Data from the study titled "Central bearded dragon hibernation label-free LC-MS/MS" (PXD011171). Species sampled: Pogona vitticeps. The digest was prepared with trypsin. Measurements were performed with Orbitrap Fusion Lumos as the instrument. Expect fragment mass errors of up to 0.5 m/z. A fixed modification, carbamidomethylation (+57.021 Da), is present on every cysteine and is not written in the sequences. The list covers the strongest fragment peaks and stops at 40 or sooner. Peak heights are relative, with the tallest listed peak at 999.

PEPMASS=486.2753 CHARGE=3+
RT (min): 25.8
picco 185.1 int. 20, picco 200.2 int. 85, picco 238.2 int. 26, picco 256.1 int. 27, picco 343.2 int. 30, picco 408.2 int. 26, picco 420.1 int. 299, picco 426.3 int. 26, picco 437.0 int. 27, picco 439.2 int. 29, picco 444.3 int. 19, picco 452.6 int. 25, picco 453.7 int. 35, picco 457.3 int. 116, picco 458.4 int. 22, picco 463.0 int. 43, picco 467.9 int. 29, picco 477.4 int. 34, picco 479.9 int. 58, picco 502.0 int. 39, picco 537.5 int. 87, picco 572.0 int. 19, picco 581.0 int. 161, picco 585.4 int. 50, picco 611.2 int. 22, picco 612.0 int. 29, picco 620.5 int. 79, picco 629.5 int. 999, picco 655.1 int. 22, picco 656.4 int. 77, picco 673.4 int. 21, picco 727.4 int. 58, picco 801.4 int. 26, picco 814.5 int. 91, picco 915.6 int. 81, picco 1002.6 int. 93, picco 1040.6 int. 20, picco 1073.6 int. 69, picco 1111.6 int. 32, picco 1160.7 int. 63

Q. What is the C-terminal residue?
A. K, lysine.

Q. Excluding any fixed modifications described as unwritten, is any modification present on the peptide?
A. None to report.

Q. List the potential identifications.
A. AKPSASTSAAKPAAAK [99%]

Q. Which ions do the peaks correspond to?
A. 200.2 -> b2; 343.2 -> y4-NH3; 420.1 -> y14+++; 457.3 -> y5; 502.0 -> y11++; 537.5 -> y12++; 581.0 -> y13++; 585.4 -> y6; 629.5 -> y14++; 656.4 -> y7; 727.4 -> y8; 801.4 -> b9; 814.5 -> y9; 915.6 -> y10; 1002.6 -> y11; 1073.6 -> y12; 1160.7 -> y13

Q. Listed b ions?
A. b2 and b9.